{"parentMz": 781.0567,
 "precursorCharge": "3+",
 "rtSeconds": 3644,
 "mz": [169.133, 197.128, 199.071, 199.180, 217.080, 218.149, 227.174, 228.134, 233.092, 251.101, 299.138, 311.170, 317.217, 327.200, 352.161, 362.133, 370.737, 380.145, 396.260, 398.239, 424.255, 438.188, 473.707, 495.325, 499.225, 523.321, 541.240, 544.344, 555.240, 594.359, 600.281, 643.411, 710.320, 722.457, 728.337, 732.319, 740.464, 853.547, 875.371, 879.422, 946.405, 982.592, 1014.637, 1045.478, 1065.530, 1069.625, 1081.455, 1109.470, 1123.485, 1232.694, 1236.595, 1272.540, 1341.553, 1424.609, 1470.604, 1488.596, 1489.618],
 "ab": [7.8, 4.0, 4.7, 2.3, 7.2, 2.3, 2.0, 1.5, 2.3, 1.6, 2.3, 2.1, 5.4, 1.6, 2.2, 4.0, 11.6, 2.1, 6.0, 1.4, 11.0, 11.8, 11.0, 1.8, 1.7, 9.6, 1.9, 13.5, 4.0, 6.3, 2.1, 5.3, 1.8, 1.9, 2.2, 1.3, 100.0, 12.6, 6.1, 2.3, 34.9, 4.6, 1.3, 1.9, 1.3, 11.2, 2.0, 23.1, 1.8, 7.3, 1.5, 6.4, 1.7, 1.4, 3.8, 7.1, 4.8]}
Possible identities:
#1 DVHFTQM[+15.9949]AYYSEIPVGGLVAK (high)
Modified residues: oxidation on M7
Formula: C107H161N25O32S
Calculated monoisotopic mass: 2340.1460 Da
Share of listed intensity explained: 89%
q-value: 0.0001
Source protein: N-alpha-acetyltransferase NAT5 (NAT5, Q08689)
Protein positions: 57-77
Protein's organism: Saccharomyces cerevisiae
Precursor neutral mass: 2340.148 Da
Order not fixed by the main ion series: D1-H3, G16-L18, A20-K21
Peak identities:
218.149  y2
317.217  y3
544.344  y6
643.411  y7
740.464  y8
370.737  y8++
853.547  y9
982.592  y10
1069.625  y11
1232.694  y12
352.161  b3
499.225  b4
600.281  b5
728.337  b6
875.371  b7
438.188  b7++
946.405  b8
473.707  b8++
1109.470  b9
555.240  b9++
1272.540  b10
1488.596  b12
710.320  b6-H2O
1045.478  b9-CH4SO
1341.553  b11-H2O
1424.609  b12-CH4SO
1470.604  b12-H2O
169.133  internal-PV-CO
197.128  internal-PV
199.071  internal-SE-H2O
217.080  internal-SE
228.134  internal-GGL
233.092  internal-YS-H2O
251.101  internal-YS
311.170  internal-PVGG
327.200  internal-VGGL
362.133  internal-YSE-H2O
380.145  internal-YSE
424.255  internal-PVGGL
523.321  internal-PVGGLV

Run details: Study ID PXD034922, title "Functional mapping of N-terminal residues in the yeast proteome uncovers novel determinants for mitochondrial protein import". The material is from Saccharomyces cerevisiae. The study tests whether N-terminal acetyltransferases NatA, NatB and NatC bind translating ribosomes that make specific sets of proteins, especially mitochondrial precursors for NatC. Protein A-tagged catalytic subunits (Ard1p, Nat3p, Mak3p) were immunoprecipitated by selective translating ribosome affinity purification, with an untagged strain as control. Co-purified proteins were identified by label-free LC-MS/MS in two independent experiments. The sample: strain: BY4741; material: cells; genotype: ARD1-protein A tagged; treatment: bait Ard1p (NatA); extract: IgG affinity purification of translating ribosomes (sel-TRAP). Digest: trypsin. The instrument was Q Exactive, and the fragmentation method was HCD.